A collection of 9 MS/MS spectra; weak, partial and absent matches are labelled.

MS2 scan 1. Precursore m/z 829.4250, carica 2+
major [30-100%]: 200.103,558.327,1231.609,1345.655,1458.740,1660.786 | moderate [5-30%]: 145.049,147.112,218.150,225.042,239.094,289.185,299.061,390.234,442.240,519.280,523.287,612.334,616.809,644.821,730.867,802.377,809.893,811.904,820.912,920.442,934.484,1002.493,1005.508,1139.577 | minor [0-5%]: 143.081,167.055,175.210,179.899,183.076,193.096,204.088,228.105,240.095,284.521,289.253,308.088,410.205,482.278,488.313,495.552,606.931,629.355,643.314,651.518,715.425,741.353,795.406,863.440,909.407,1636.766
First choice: AQLGGPEAAK[Methyl]SDETAAK
ID confidence: moderate
Could also be: AQLGGPEAAKSD[Methyl]ETAAK (very weak)
Fragment ions (best match): y15 (1458.740), y14 (1345.655), b2 (200.103), y12 (1231.609), y9 (934.484), y10 (1005.508), y13^2 (644.821), y5 (519.280), y3 (289.185), p-NH3^2 (820.912), y4 (390.234), y2 (218.150), b12 (1139.577), y1 (147.112), y8 (863.440), b9 (795.406), b2-NH3 (183.076), b5-NH3 (410.205), AA internal (143.081)

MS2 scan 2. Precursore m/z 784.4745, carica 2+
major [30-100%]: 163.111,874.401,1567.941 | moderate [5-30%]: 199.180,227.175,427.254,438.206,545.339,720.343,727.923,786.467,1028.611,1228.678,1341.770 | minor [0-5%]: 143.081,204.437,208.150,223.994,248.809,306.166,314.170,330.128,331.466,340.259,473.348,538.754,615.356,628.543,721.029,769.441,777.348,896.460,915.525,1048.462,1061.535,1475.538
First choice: ILLAELEQLK[Dimethyl]GQGK
ID confidence: very weak
Could also be: -
Fragment ions: p (1567.941), y12 (1341.770), y11 (1228.678), y9 (1028.611), b2 (227.175), LLAE internal (427.254), a2 (199.180), y5 (545.339), y8 (915.525), LAE internal (314.170), b3 (340.259)

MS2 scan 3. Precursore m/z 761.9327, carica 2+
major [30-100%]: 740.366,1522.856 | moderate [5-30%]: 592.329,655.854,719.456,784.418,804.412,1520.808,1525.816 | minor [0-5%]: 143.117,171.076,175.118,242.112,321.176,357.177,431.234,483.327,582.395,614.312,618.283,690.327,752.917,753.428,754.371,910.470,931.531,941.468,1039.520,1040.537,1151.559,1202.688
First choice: VLK[Methyl]QVHPDTGISSK
ID confidence: weak
Could also be: -
Fragment ions: p (1522.856), y8 (804.412), b6 (719.456), y12^2 (655.854), y6 (592.329), y3 (321.176), b5 (582.395), y9 (941.468), b8 (931.531), b11 (1202.688), y11-NH3 (1151.559), b4 (483.327), y10 (1040.537), p-H2O^2 (752.917), y7-NH3 (690.327)

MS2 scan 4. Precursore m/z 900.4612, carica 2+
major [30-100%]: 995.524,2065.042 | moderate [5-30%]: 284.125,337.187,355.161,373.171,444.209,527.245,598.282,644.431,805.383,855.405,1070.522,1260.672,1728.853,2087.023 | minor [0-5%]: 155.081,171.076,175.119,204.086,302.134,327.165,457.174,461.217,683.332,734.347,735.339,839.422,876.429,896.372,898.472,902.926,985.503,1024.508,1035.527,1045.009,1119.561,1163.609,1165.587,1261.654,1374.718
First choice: APAGEGGPPAPPPNLTSNR
ID confidence: strong
Could also be: -
Fragment ions: y9 (995.524), y12 (1260.672), y18 (1728.853), PAGE internal (355.161), b10 (805.383), y1 (175.119), b9 (734.347), y11 (1163.609), y8 (898.472), y14 (1374.718)

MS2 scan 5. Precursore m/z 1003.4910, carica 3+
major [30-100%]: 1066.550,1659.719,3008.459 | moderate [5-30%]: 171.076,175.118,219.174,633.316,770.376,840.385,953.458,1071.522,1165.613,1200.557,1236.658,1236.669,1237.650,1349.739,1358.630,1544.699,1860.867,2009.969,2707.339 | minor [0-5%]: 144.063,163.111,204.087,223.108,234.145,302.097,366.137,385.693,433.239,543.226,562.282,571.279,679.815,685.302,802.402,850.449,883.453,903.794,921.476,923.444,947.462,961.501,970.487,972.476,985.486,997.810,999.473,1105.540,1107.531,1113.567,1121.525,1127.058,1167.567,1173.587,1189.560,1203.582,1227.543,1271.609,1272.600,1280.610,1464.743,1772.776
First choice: DADLRPGDIIVAIN[Deamidated]GESAEGMLHAEAQSK
ID confidence: weak
Could also be: -
Fragment ions: p (3008.459), y16 (1659.719), b10 (1066.550), b11 (1165.613), b9 (953.458), b13 (1349.739), y15 (1544.699), y13 (1358.630), y10 (1071.522), y7 (770.376), b8 (840.385), y26 (2707.339), b12 (1236.658), y11 (1200.557), y6 (633.316), b14 (1464.743), y8 (883.453), p-NH3^3 (997.810), y4 (433.239), b5 (571.279), b3 (302.097), y7^2 (385.693), y13^2 (679.815), y2 (234.145), y5 (562.282), y12 (1271.609)

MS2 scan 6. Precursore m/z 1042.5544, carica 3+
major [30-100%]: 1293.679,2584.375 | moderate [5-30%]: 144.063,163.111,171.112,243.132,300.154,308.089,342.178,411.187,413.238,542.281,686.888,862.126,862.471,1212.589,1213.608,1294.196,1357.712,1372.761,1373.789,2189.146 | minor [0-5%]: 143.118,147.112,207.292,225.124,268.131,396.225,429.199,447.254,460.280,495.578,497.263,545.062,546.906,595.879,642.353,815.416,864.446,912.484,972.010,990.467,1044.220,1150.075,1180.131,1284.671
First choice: no reliable match

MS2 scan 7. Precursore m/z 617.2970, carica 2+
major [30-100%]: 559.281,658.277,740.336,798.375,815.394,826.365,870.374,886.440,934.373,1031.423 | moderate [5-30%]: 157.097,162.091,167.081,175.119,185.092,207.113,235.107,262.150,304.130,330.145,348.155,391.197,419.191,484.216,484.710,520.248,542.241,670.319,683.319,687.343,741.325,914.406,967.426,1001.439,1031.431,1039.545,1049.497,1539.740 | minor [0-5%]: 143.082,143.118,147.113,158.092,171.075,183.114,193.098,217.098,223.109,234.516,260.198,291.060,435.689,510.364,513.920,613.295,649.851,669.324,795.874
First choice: [Delta:H(2)C(2)]-ASYAQQPAESR
ID confidence: moderate
Could also be: -
Fragment ions: b8-NH3 (826.365), y5 (559.281), y7-NH3 (798.375), b6-NH3 (658.277), y7 (815.394), y8 (886.440), y1 (175.119), y9 (1049.497), y6 (687.343), b3-H2O (330.145), b2 (185.092), b3 (348.155), a2 (157.097), YA internal (235.107), b2-H2O (167.081), b4 (419.191), YA-CO internal (207.113), y3 (391.197), y2 (262.150), y6-NH3 (670.319), y6-H2O (669.324), y1-NH3 (158.092)

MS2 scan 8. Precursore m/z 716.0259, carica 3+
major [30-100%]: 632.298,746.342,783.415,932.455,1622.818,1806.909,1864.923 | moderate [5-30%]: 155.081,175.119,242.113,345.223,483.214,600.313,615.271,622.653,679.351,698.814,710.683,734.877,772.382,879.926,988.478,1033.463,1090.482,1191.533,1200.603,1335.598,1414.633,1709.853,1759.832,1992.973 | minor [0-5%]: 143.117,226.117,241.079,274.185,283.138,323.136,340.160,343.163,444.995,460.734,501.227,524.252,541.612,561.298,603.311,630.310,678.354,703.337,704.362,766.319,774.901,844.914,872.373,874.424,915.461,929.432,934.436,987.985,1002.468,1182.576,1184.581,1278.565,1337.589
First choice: GPQGPSGPP[Oxidation]GVPGSP[Oxidation]GSSRP[Oxidation]GLR
ID confidence: very weak
Could also be: GPQGPSGPP[Oxidation]GVP[Oxidation]GSPGSSRP[Oxidation]GLR (very weak); GPQGPSGPP[Oxidation]GVP[Oxidation]GSP[Oxidation]GSSRPGLR (very weak)
Fragment ions (best match): y19 (1806.909), y20^2 (932.455), y17 (1622.818), y16^2 (783.415), y12^2 (600.313), y1 (175.119), b2 (155.081), y15^2 (734.877), y18 (1709.853), GPS internal (242.113), y3 (345.223), b4 (340.160), b11-H2O (929.432), y16-NH3^2 (774.901), y14^2 (678.354), b3 (283.138), y21-NH3^2 (987.985), b19^2 (844.914), PQ internal (226.117), y12-NH3 (1182.576), b4-NH3 (323.136), b6 (524.252)

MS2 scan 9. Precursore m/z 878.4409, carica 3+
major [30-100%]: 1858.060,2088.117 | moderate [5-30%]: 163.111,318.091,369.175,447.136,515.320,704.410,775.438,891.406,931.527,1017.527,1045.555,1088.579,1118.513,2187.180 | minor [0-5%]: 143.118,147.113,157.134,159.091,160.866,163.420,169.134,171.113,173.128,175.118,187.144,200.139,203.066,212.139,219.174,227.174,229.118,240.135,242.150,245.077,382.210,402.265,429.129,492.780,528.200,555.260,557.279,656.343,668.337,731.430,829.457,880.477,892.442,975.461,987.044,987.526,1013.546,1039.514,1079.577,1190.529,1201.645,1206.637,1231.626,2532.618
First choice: SDDEVDDPAVELK[Methyl]QFGVAPFTIAR
ID confidence: very weak
Could also be: -
Fragment ions: y17 (1858.060), y19 (2088.117), y20 (2187.180), b4 (447.136), b3 (318.091), y9 (931.527), y6 (704.410), y7 (775.438), y1 (175.118), y18^2 (987.044), b2 (203.066), y13^2 (731.430), b4-H2O (429.129), DE internal (245.077), EV internal (229.118), AV internal (171.113), b5-H2O (528.200), AV-CO internal (143.118)

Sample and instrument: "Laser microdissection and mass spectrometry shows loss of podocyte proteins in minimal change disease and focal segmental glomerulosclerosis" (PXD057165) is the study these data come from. Origin (species): Homo sapiens. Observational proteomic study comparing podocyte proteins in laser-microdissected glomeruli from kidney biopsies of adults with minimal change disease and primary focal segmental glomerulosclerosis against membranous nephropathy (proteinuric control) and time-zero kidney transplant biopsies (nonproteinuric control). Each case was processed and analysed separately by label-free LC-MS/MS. Proteolysis: trypsin. Measured on Q Exactive.